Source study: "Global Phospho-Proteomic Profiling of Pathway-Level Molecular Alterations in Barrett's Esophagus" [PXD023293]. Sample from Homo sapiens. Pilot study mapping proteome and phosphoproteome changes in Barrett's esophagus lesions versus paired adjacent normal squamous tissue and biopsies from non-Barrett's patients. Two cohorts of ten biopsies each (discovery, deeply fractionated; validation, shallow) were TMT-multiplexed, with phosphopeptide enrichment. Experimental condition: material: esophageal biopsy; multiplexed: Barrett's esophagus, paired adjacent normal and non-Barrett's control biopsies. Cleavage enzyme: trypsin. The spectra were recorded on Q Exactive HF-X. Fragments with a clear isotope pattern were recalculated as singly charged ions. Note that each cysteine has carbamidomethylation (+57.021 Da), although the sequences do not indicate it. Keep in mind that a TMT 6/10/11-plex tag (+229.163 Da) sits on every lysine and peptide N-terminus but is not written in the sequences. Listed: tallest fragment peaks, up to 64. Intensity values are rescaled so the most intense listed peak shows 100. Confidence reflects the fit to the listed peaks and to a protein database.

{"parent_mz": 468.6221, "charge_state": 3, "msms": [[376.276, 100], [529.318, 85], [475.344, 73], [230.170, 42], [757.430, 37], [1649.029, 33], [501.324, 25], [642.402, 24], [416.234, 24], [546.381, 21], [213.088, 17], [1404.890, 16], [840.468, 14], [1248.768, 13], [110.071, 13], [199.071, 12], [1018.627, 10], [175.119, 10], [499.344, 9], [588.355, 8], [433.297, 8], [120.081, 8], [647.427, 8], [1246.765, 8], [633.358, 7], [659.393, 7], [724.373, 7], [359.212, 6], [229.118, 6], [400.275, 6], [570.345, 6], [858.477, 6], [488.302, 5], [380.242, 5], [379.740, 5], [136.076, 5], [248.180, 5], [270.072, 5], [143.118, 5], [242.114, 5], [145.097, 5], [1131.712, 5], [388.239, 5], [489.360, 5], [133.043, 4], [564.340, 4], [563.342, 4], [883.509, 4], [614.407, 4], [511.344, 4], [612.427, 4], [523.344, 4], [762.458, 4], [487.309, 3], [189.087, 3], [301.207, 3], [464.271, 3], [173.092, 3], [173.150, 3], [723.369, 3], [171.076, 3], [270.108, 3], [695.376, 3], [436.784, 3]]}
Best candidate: EGLIDTAVK
Assignment confidence: 99%
Modified residues: only the fixed ones
Chemical formula: C57[13C]8H112N12[15N]2O19
Theoretical neutral mass: 1402.8437 Da
Precursor error: +0.5 ppm
Explained intensity: 62%
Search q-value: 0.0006
From protein: DNA-directed RNA polymerase II subunit RPB1 (POLR2A, P24928)
Protein positions: 845-853
Organism: Homo sapiens
Measured neutral mass: 1402.844 Da
Stretches of unproven order: none
Marked peaks:
145.097: internal TA-CO
173.092: internal TA
229.118: internal ID
230.170: intact tag
359.212: b1
376.276: y1
388.239: a2
416.234: b2
475.344: y2
501.324: a3
529.318: b3
546.381: y3
614.407: a4
642.402: b4
647.427: y4
757.430: b5
762.458: y5
840.468: b6-H2O
858.477: b6